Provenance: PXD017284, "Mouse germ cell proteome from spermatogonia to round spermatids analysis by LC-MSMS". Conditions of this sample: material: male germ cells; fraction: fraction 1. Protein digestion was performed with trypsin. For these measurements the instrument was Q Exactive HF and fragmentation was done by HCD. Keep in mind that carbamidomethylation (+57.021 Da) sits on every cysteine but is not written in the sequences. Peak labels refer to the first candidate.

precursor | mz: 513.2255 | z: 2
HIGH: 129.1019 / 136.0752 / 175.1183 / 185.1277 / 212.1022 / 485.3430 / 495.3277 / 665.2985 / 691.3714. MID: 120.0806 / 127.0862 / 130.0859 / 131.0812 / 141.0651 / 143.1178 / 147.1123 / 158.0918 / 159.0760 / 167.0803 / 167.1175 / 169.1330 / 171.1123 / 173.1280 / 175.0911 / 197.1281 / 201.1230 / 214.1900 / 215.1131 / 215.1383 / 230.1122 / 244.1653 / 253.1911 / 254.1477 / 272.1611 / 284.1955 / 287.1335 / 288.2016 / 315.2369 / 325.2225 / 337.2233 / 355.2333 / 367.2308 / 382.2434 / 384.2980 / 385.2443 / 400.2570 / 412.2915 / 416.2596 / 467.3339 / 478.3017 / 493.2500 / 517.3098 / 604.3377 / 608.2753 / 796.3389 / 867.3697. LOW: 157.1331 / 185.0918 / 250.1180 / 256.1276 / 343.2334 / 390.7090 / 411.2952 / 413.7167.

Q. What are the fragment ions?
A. 120.0806 Imm-F; 131.0812 a2; 141.0651 b2-H2O; 158.0918 y1-NH3; 159.0760 b2; 175.1183 y1; 212.1022 b3-H2O; 230.1122 b3; 493.2500 y4; 608.2753 y5; 665.2985 y6; 796.3389 y7; 867.3697 y8

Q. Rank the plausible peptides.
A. ASAMGDGNFR
Match probability: 0.99

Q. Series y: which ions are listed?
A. y1, y4, y5, y6, y7 and y8.